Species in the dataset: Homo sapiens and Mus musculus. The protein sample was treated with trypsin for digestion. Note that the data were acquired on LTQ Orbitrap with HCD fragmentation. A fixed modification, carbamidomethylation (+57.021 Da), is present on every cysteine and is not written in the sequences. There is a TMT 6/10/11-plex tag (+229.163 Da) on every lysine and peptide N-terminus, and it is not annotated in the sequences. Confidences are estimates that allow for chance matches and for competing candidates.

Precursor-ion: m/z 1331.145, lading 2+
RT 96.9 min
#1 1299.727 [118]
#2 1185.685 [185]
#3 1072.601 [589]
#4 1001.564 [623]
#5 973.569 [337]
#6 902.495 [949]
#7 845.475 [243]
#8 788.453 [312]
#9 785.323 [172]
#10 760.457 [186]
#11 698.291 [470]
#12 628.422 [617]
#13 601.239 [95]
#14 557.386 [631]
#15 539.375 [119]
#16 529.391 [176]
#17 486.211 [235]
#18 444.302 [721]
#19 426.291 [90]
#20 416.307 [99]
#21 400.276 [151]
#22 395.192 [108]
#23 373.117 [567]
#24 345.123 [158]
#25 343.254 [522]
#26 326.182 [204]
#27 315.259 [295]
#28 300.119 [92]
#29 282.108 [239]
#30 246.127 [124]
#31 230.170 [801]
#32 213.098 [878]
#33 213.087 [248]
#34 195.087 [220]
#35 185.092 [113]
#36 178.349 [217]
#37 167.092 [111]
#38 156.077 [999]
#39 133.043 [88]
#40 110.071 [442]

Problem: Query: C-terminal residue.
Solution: Histidine, i.e. H.

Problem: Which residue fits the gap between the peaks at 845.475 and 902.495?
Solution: The separation is 57.020, consistent with glycine (G) at residue mass 57.021.

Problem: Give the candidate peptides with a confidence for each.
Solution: {"LTLACGGVALNSFDDLSPDCLGH": "99%"}

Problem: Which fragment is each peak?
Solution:
immonium H	110.071
immonium C(cam)	133.043
y1	156.077
internal SP	185.092
y2-H2O	195.087
internal PD	213.087
y2	213.098
cleaved tag	230.170
internal SPD-H2O	282.108
internal SPD	300.119
a1	315.259
y3	326.182
b1	343.254
internal PDC	373.117
a2	416.307
b2-H2O	426.291
b2	444.302
y4	486.211
a3	529.391
b3-H2O	539.375
b3	557.386
y5	601.239
b4	628.422
y6	698.291
a5	760.457
y7	785.323
b5	788.453
b6	845.475
b7	902.495
a8	973.569
b8	1001.564
b9	1072.601
b10	1185.685
b11	1299.727

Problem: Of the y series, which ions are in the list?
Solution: y1, y2, y3, y4, y5, y6 and y7.

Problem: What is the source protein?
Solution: T-complex protein 1 subunit zeta (CCT6A, P40227, Homo sapiens), residues 324 to 346.